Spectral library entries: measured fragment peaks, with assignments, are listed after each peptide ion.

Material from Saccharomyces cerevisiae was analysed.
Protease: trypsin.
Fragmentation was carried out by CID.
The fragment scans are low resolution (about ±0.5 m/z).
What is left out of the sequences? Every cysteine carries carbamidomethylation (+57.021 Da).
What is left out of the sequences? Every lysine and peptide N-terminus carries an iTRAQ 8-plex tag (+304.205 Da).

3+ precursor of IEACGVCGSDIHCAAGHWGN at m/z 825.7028
359.0 9
372.6 4
376.0 15 y3
418.3 6 b1
420.1 7
439.0 5
467.7 8
488.7 7
495.9 6
496.8 10
505.2 18 y9^2
513.2 5 y4
547.1 8
548.1 6
553.2 20 y5-NH3 or y10-NH3^2
561.8 26 y10^2
570.2 20 y5
618.4 13 b3
641.2 7 y6
683.6 4
691.3 56 y13^2
692.4 5
695.1 7
700.7 70 b17^3
712.1 8
743.0 5
747.7 5
753.4 39
754.0 15
756.9 10
758.6 4
762.8 78
764.2 10
771.1 9 y14^2
776.0 7
778.5 11 b4
781.8 100 b19^3
784.2 4
788.1 17
789.0 12
790.1 9
792.6 5
795.1 5
796.0 5
802.2 17 b12^2
802.9 16
814.1 22
816.9 6
820.1 18
835.4 26 b5
836.7 10
855.3 7 y8-NH3
868.7 5
872.3 19 y8
873.0 12
874.0 6
882.5 24 b13^2
917.8 23 b14^2
918.7 14
919.5 4
929.4 5 y17^2
934.5 33 b6
935.4 12 b6 M+1
936.3 4
953.4 43 b15^2
954.0 20
956.4 7
964.9 8 y18^2
973.1 6
981.9 38 b16^2
982.6 24
992.2 7
1009.4 20 y9
1010.4 10 y9 M+1
1028.3 5
1029.2 6
1036.4 26
1037.2 6
1050.4 58 b17^2
1051.0 71
1095.3 5
1107.8 5
1122.3 5
1149.2 5
1150.8 6
1152.6 5
1158.0 6
1158.7 12
1159.6 9
1160.9 11
1200.4 5
1238.5 6 b9
1353.5 31 b10
1354.5 14 b10 M+1
1364.5 5 y13-NH3
1381.5 4 y13
1383.5 5
1466.6 18 b11
1467.7 9 b11 M+1
1524.4 5
Assignment confidence: high

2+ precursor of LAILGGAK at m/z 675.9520
230.1 5
233.0 2
304.2 1
305.1 8
388.2 1
390.3 17 a1
417.4 5
418.2 46 b1
419.1 2 b1 M+1
445.3 1
450.2 2
451.2 34 y1
452.2 2 y1 M+1
461.3 1
488.2 3
489.3 61 b2
490.2 3 b2 M+1
522.3 15 y2
523.0 1
523.7 2
559.5 2
561.2 3 y3-H2O
574.3 6 a3
578.4 2
579.3 32 y3
580.3 1 y3 M+1
601.5 13
602.4 88 b3
603.5 5 b3 M+1
635.3 7
636.3 92 y4
637.2 3 y4 M+1
637.9 4
652.8 1
657.6 1
666.9 10 parent-H2O^2
668.2 1
687.4 3 a4
702.3 1
714.3 3
715.5 86 b4
731.3 2
748.3 7
749.5 100 y5
771.5 2
772.3 24 b5
773.5 3 b5 M+1
829.4 12 b6
861.5 2
862.5 44 y6
863.8 1
872.6 3 a7
899.3 1
899.9 2
900.5 25 b7
901.7 2 b7 M+1
915.6 1
918.5 2
932.4 4
933.6 72 y7
935.3 3
1046.6 9
1118.7 6
1119.6 4
1120.7 2
1121.7 15
1122.5 2
1172.7 1
1173.7 2
1176.9 2
1178.8 3
1189.7 26
1190.7 46
1191.7 19
1192.7 16
1193.7 35
1194.7 35
1195.7 48
1196.9 36
1198.9 2
1218.2 1
1219.7 1
1224.8 1
Assignment confidence: high

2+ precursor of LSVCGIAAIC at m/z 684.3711
292.0 9 y2
363.1 2 y3
418.0 2
434.1 6 y4
467.3 1
503.1 4
538.6 36
539.7 1
562.6 1
581.2 1
594.6 1
595.2 100
596.0 3
604.3 3
652.2 1
677.8 2
736.0 1
764.1 2
854.3 1
933.9 1
934.5 11 b6
950.3 1
1005.5 8 b7
1076.5 15 b8
1077.5 1 b8 M+1
1188.7 1
1189.7 12 b9
Assignment confidence: high

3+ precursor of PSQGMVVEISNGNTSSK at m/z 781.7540
229.1 3
450.3 3
451.2 40 y1
452.6 16
473.6 3
502.3 23 b7^2
506.2 4
508.3 2
532.7 4
537.3 5
538.2 47 y2
539.2 4 y2 M+1
541.2 3
549.7 7 y8^2
552.8 2
566.7 45 b8^2
589.1 8
597.2 2
597.9 4
606.0 5
609.4 6
615.0 3
623.3 40 b9^2
624.2 4
625.2 40 y3
626.4 4 y3 M+1
652.8 4
657.6 7
658.3 5
666.1 3
666.8 17 b10^2
670.9 6 y10^2
708.4 4 y4-H2O
711.7 5
714.6 8
715.3 4
720.4 4 y11^2
724.2 4
725.3 3
726.4 21 y4
743.1 3
752.4 25 b12^2
753.4 4
755.3 4
758.1 10
759.1 4
761.1 26 y12-H2O^2
761.9 4
763.9 30
769.2 2
769.9 71 y12^2
771.2 4
800.9 4
803.3 2
805.3 7 b5
809.2 6
840.2 7
841.0 3
851.0 18 b14-H2O^2
851.7 7
859.1 4
859.9 100 b14^2
860.9 10
861.6 3
862.4 3
863.5 3
872.2 5
876.6 4
879.2 3
880.2 10
885.5 11
886.3 8
893.7 3
894.5 45 b15-H2O^2
897.4 18 y6
903.6 15 b15^2
904.5 14
920.6 3
929.3 20
938.2 33 b16-H2O^2
946.9 3
953.2 3
994.5 6 y7-NH3
1003.5 20 b7
1004.7 4 b7 M+1
1011.5 12 y7
1012.2 3
1019.9 2
1080.5 3
1081.6 11 y8-NH3
1098.6 16 y8
1132.5 15 b8
1194.8 3
1211.7 2 y9
1244.4 3
1245.7 28 b9
1247.1 2
1332.6 6 b10
1333.6 2 b10 M+1
1406.8 2
Assignment confidence: high

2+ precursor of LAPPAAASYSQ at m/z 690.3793
217.0 1
230.1 1
234.0 14 y2
305.1 2
397.0 12 y3
412.8 2
418.2 12 b1
418.9 1
448.6 5
451.3 4
466.2 2
483.2 28
484.1 12
488.2 3
489.2 59 b2
489.9 1
490.6 2
492.1 10
513.4 2
537.1 2
550.6 2
555.1 12 y5
563.8 1
564.7 100
565.6 4
566.7 2
573.8 17
574.8 1
603.4 1
608.6 6
613.7 2
616.2 2
617.2 91
618.1 7
618.9 4
626.3 13 y6
661.4 1
668.8 12
669.7 2
670.6 2
672.4 5
681.4 33 parent-H2O^2
682.8 1
754.2 12
755.0 3
816.2 10
824.4 1
825.4 15 b6
826.6 1
850.9 1
867.3 1
873.2 2
890.7 2
891.5 71 y9
895.4 2
896.6 20 b7
897.5 2 b7 M+1
929.3 2
944.2 1
962.4 14 y10
963.6 2
965.3 6 b8-H2O
983.5 15 b8
984.4 1 b8 M+1
1129.1 1
1145.5 3
1146.6 56 b9
1148.6 1
1150.7 2
1218.6 3
1219.7 6
1220.6 2
1221.6 2
1222.5 3
1223.5 4
1224.7 5
1225.5 5
1232.6 1
1233.7 18 b10
Assignment confidence: high

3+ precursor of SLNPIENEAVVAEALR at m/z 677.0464
288.1 10 y2
359.1 19 y3
401.5 5
415.2 11 y8^2 or b5^2
444.3 10
445.2 3
451.2 25
452.3 6
479.6 18 y9^2 or b6^2
488.1 31 y4
489.1 11 y4 M+1
501.1 15
502.0 4
502.8 3
504.5 6
513.6 6
525.7 4
537.1 8
550.6 5
551.8 15
553.9 4
559.2 33 y5
566.2 3
587.1 9
593.0 6
597.2 5
600.5 14
601.3 82 b8^2 or y11^2
606.7 4
619.2 28 b3
626.8 6
628.2 8
630.6 4
636.8 71 b9^2
640.2 7 y6-H2O
645.0 3
646.9 5
651.5 6
654.2 6
658.2 68 y6
659.3 14 y6 M+1
663.9 9
664.7 21
666.3 3
668.0 7
685.5 5
686.3 56 b10^2
687.8 3
699.5 6
705.7 6 y13^2
713.9 4
715.5 5
723.8 4
725.0 4
727.2 7
732.7 5
733.5 4
734.5 6
735.9 100 b11^2
737.4 6
738.9 5
745.8 22
746.5 9
751.7 17
752.4 5
755.3 3
757.3 25 y7
761.0 3
762.8 4
771.4 77 b12^2
789.1 7
789.9 7
792.3 5
793.2 5
796.6 3
801.4 7
823.4 3
827.0 5
828.4 33 y8
829.4 9
835.2 6
835.9 14 b13^2
836.6 10
837.8 3
838.6 4
852.1 14
852.9 4
853.6 4
871.5 55 b14^2
872.6 5
909.1 4
927.3 3
927.9 40 b15^2
958.4 14 b6
995.6 10
996.5 4
1071.5 5 y10
1200.6 10 y11
1201.7 3 y11 M+1
1371.7 3 b10
Assignment confidence: high